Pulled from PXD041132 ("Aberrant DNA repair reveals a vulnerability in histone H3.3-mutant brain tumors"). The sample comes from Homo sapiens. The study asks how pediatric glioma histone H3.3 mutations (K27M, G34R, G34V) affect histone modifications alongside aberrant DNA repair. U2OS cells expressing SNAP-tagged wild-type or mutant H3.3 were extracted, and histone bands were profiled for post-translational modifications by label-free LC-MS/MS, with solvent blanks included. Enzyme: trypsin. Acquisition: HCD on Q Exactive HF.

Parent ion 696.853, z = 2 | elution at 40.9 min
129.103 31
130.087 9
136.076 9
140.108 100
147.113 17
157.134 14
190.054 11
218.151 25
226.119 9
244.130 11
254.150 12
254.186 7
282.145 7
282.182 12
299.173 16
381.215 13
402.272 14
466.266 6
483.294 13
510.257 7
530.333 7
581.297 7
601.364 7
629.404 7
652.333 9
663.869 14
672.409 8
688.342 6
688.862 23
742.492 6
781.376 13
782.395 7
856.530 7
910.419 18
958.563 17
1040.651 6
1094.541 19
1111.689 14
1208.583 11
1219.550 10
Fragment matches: 129.103 (y1-H2O), 130.087 (y1-NH3), 136.076 (Y immonium), 147.113 (y1), 157.134 (a1), 218.151 (y2), 282.145 (b2-NH3), 299.173 (b2), 381.215 (y3), 466.266 (b3-NH3), 483.294 (b3), 510.257 (y4), 581.297 (y5), 652.333 (y6), 688.342 (p-NH3++), 781.376 (y7), 910.419 (y8), 1094.541 (y9), 1208.583 (y10)
Proposed sequence: K[Propionyl]NK[Propionyl]EEAAEYAK
Confidence: moderate
Alternatives: [Propionyl]-KNK[Propionyl]EEAAEYAK (very low)
Positional isomers that this scan does not fully resolve.
Taxon: Homo sapiens
Neutral mass: 1391.691 Da